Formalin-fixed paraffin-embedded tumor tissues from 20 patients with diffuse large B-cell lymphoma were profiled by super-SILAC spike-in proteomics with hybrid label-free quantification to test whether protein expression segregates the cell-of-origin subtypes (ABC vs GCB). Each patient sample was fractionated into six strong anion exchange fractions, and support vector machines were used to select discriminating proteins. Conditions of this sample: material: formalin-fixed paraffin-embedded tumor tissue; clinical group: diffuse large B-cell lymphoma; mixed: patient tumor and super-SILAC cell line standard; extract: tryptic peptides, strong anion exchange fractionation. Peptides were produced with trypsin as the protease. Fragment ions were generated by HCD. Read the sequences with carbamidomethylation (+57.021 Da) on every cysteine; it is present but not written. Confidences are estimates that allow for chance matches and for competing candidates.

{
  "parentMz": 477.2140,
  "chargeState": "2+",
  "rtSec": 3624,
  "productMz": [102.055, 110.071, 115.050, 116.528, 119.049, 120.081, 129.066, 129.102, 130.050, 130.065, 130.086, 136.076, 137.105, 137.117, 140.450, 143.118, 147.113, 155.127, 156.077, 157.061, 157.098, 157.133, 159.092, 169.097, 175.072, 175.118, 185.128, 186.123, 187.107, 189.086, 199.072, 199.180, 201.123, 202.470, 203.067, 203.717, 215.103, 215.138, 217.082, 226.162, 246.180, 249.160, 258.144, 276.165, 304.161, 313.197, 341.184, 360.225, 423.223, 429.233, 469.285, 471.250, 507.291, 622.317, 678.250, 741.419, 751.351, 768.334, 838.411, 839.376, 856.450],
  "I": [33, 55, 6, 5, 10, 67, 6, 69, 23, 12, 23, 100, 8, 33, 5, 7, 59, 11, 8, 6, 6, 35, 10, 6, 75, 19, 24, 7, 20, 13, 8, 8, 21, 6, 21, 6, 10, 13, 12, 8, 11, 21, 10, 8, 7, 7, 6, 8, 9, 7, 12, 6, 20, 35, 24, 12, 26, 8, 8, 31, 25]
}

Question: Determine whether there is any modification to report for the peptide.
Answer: No, nothing to report.

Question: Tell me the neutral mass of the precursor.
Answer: The m/z less the proton mass (1.00728), all multiplied by 2, is 952.413 Da.

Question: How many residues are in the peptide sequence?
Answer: A total of 8 residues.

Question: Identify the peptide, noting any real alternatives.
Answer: DSEDFNVK
P(correct): 99%

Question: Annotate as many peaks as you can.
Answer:
102.055,imm E
120.081,imm F
129.102,y(1)-H2O
130.086,y(1)-NH3
147.113,y(1)
175.072,a(2)
203.067,b(2)
246.180,y(2)
360.225,y(3)
507.291,y(4)
622.317,y(5)
751.351,y(6)

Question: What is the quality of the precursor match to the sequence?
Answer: Theoretical m/z = 477.2142, thus error = -0.4 ppm.

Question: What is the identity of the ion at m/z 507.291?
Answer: The ion at m/z 507.291 is y(4), corresponding to the last 4 residues (FNVK), charge 1+.

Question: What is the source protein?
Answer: tRNA pseudouridine(38/39) synthase (PUS3, Q9BZE2), residues 141 to 148.

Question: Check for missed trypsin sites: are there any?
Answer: No missed cleavages.